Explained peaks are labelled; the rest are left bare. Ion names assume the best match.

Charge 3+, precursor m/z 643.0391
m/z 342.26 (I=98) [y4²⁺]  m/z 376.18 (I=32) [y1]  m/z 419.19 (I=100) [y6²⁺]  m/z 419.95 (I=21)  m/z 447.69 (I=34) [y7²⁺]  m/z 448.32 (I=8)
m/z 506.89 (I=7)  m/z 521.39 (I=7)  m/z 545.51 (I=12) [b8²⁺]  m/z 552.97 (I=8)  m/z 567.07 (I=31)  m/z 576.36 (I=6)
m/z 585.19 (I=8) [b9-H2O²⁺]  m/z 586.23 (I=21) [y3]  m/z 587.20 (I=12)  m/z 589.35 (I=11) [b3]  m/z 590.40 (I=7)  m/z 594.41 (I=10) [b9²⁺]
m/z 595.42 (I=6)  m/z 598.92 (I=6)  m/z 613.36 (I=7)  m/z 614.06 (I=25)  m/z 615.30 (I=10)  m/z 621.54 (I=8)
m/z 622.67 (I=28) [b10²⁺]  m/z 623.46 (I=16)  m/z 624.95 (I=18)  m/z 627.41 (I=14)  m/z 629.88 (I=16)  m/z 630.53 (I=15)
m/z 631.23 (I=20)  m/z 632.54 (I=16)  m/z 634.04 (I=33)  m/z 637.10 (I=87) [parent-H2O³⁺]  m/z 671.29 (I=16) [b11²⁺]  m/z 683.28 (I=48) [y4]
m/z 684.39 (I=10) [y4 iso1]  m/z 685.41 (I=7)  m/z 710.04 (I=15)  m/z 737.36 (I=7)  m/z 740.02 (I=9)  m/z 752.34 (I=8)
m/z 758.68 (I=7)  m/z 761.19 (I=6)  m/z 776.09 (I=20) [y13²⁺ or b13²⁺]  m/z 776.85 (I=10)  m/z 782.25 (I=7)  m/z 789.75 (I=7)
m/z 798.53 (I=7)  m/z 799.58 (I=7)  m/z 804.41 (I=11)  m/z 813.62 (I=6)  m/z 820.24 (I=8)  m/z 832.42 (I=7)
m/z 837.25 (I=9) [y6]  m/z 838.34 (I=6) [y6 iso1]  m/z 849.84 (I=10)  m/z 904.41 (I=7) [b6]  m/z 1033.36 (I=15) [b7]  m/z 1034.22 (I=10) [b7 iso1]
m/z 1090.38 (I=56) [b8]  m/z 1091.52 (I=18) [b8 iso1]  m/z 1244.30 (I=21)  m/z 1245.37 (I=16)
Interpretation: (+229.16)-M(+15.99)LVSLDEGPGPPIK(+229.16)
Certainty: 0.99
Runners-up: n/a
Molecular formula: C81[13C]8H149N17[15N]2O25S; Theoretical neutral mass: 1926.0902 Da; Precursor error: +2.7 ppm; Intensity explained: 57%; Backbone bonds with an ion: 8 of 13; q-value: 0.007; Termini: one end was not made by the enzyme; Order not shown by the fragments: M1-V3, S4-D6, P12-I13

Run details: Species in the dataset: Homo sapiens and Mus musculus. Experimental condition: material: hippocampus; tmt channels: Ubqln2 knockout and wild type littermates mixed; method: TMT10-plex SPS-MS3, Orbitrap Fusion; fraction: 12. Proteins were digested with trypsin. Frag. method: CID. Fragment m/z values are accurate only to about 0.5.